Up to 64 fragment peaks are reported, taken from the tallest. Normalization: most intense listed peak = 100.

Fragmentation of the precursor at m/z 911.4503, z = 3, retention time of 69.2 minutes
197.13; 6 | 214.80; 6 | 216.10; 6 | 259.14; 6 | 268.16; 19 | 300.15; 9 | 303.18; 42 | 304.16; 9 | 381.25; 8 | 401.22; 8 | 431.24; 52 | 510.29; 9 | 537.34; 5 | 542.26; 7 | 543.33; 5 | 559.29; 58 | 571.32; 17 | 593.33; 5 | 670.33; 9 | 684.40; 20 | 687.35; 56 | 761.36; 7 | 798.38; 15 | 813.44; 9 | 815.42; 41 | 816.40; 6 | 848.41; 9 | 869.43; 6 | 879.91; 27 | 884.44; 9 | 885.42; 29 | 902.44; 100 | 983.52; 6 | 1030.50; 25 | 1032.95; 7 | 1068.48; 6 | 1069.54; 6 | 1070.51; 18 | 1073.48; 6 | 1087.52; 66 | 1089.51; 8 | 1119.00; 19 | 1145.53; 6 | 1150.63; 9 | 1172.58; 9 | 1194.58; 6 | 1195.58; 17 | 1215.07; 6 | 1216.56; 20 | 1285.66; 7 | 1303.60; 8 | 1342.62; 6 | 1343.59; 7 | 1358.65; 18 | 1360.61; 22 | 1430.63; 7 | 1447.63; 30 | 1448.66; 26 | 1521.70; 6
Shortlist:
* GVFPVALETSGGGLSGSEGQSQQQQQR, probability 99%
Modified residues: none; Chemical formula: C113H182N36O43; Mass error: +4.7 ppm; Share of listed intensity explained: 77%; Bond coverage: 18 of 26; Source protein: Uncharacterized protein (103315511, A0A7M7H7Z3); Protein positions: 66-92; Species: Nasonia vitripennis; Neutral mass: 2731.329 Da; Residues the ladder does not order: G1-F3, V5-A6, T9-G13, Q26-R27
Ions assigned: PV internal = 197.13 | QS internal = 216.10 | PVA internal = 268.16 | y2 = 303.18 | b3 = 304.16 | PVAL internal = 381.25 | b4 = 401.22 | y3 = 431.24 | PVALE internal = 510.29 | y4-17 = 542.26 | a6 = 543.33 | y4 = 559.29 | b6 = 571.32 | y5-17 = 670.33 | b7 = 684.40 | y5 = 687.35 | y6-17 = 798.38 | b8 = 813.44 | y6 = 815.42 | y7-18 = 884.44 | y7-17 = 885.42 | y7 = 902.44 | b10-18 = 983.52 | y8 = 1030.50 | y9-17 = 1070.51 | y9 = 1087.52 | b13 = 1172.58 | y24^2 = 1215.07 | y10 = 1216.56 | b14 = 1285.66 | y11 = 1303.60 | y12-18 = 1342.62 | y12-17 = 1343.59 | y12 = 1360.61 | y13-17 = 1430.63 | y13 = 1447.63

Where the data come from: The sample was taken from Nasonia vitripennis. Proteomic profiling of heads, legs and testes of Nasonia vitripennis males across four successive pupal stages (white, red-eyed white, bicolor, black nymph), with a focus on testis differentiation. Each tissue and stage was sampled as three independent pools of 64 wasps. Digestion enzyme: trypsin. Tandem mass spectra were obtained on Q Exactive HF.